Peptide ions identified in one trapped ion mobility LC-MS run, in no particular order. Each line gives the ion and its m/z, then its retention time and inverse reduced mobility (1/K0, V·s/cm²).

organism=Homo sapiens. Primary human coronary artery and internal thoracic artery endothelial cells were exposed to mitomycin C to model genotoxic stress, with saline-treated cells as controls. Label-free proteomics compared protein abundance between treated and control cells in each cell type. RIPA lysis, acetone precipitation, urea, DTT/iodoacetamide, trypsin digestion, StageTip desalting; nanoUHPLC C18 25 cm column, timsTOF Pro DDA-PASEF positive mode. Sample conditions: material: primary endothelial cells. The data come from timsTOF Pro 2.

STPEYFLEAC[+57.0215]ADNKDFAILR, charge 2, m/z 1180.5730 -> 1/K0 1.331, RT 51.1 min
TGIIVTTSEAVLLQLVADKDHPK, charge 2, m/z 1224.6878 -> 1/K0 1.438, RT 57.4 min
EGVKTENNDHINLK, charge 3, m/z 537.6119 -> 1/K0 0.815, RT 9.7 min
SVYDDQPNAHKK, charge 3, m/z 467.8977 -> 1/K0 0.739, RT 6.3 min
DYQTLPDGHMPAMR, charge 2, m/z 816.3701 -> 1/K0 1.025, RT 25.6 min
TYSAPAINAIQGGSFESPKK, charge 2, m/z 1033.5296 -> 1/K0 1.260, RT 30.4 min
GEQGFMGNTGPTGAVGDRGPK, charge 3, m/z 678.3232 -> 1/K0 0.847, RT 18.8 min
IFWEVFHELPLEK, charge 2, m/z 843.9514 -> 1/K0 1.103, RT 58.1 min
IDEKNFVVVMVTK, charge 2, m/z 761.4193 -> 1/K0 1.034, RT 39.2 min
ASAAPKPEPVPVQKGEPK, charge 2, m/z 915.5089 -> 1/K0 1.120, RT 10.3 min
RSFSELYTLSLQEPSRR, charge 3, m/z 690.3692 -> 1/K0 0.950, RT 33.6 min
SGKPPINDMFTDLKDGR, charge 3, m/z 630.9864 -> 1/K0 0.925, RT 30.6 min
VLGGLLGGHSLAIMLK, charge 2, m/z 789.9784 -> 1/K0 1.144, RT 53.5 min
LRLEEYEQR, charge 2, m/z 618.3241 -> 1/K0 0.943, RT 14.7 min
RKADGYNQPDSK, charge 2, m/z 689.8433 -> 1/K0 0.937, RT 5.2 min
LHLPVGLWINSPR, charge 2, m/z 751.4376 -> 1/K0 1.046, RT 50.8 min
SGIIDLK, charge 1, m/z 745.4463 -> 1/K0 1.067, RT 20.9 min
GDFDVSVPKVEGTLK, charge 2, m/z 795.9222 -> 1/K0 1.071, RT 35.1 min
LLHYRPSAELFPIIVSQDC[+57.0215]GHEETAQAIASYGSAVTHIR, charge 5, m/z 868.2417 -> 1/K0 1.138, RT 52.9 min
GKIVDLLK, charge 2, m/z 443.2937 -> 1/K0 0.794, RT 21.4 min
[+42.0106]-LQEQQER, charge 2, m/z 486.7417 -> 1/K0 0.809, RT 12.4 min
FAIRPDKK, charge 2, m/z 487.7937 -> 1/K0 0.830, RT 8.6 min
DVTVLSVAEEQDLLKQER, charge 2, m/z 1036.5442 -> 1/K0 1.248, RT 44.7 min
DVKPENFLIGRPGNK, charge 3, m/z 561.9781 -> 1/K0 0.827, RT 26.4 min
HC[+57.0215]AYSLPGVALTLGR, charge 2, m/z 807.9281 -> 1/K0 1.052, RT 43.3 min
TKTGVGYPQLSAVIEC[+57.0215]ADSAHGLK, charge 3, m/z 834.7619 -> 1/K0 1.087, RT 42.4 min
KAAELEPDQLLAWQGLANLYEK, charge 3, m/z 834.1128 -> 1/K0 1.075, RT 58.6 min
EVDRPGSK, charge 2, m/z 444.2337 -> 1/K0 0.754, RT 3.6 min
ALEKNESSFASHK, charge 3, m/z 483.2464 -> 1/K0 0.788, RT 7.4 min
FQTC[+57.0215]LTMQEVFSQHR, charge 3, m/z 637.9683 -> 1/K0 0.882, RT 39.8 min
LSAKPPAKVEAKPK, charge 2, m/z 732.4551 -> 1/K0 1.087, RT 7.7 min
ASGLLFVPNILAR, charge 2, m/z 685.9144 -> 1/K0 0.967, RT 59.6 min
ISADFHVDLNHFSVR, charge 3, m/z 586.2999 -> 1/K0 0.851, RT 40.6 min
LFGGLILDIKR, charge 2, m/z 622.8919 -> 1/K0 1.000, RT 48.6 min
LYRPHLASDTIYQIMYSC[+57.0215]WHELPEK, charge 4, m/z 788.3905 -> 1/K0 1.056, RT 54.4 min
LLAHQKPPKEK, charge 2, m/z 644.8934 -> 1/K0 0.976, RT 5.9 min
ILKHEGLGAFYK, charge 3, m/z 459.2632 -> 1/K0 0.807, RT 18.9 min
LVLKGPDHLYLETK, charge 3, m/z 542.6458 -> 1/K0 0.890, RT 31.0 min
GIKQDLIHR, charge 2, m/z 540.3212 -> 1/K0 0.875, RT 10.8 min
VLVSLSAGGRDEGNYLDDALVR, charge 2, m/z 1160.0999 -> 1/K0 1.310, RT 45.1 min
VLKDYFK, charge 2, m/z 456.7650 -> 1/K0 0.820, RT 16.2 min
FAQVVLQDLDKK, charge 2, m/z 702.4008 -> 1/K0 1.032, RT 30.8 min
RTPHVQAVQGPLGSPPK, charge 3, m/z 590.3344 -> 1/K0 0.920, RT 15.3 min
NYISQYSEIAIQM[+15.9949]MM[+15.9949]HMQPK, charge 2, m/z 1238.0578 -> 1/K0 1.392, RT 52.1 min
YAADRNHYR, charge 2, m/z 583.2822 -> 1/K0 0.884, RT 5.6 min
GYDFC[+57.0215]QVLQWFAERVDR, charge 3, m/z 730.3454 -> 1/K0 0.917, RT 62.3 min
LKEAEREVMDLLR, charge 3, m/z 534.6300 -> 1/K0 0.832, RT 33.4 min
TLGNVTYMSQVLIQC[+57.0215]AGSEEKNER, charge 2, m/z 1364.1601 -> 1/K0 1.420, RT 48.2 min
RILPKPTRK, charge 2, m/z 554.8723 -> 1/K0 0.867, RT 6.1 min
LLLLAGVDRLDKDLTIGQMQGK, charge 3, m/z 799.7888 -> 1/K0 1.017, RT 54.2 min
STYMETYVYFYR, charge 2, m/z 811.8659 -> 1/K0 1.061, RT 44.5 min
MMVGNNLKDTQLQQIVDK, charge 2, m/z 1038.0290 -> 1/K0 1.209, RT 35.0 min
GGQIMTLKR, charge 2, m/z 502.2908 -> 1/K0 0.825, RT 12.3 min
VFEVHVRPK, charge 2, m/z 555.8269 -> 1/K0 0.903, RT 10.1 min
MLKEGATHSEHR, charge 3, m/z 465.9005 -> 1/K0 0.792, RT 5.4 min
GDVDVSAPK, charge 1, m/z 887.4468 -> 1/K0 1.103, RT 10.8 min
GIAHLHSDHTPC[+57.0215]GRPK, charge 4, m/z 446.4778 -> 1/K0 0.760, RT 6.7 min
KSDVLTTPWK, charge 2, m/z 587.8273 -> 1/K0 0.898, RT 22.4 min
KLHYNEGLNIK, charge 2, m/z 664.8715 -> 1/K0 0.975, RT 13.6 min
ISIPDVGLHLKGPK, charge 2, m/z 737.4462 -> 1/K0 1.066, RT 36.1 min
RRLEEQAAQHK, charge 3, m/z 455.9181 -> 1/K0 0.755, RT 5.2 min
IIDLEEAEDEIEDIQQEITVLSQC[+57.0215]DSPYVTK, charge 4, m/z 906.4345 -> 1/K0 1.056, RT 63.9 min
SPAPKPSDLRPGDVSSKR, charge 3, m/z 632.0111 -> 1/K0 0.868, RT 10.9 min
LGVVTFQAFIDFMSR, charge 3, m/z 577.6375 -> 1/K0 0.843, RT 63.7 min
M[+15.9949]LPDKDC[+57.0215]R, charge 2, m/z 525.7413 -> 1/K0 0.866, RT 6.2 min
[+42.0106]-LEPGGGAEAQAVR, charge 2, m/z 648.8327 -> 1/K0 0.930, RT 17.6 min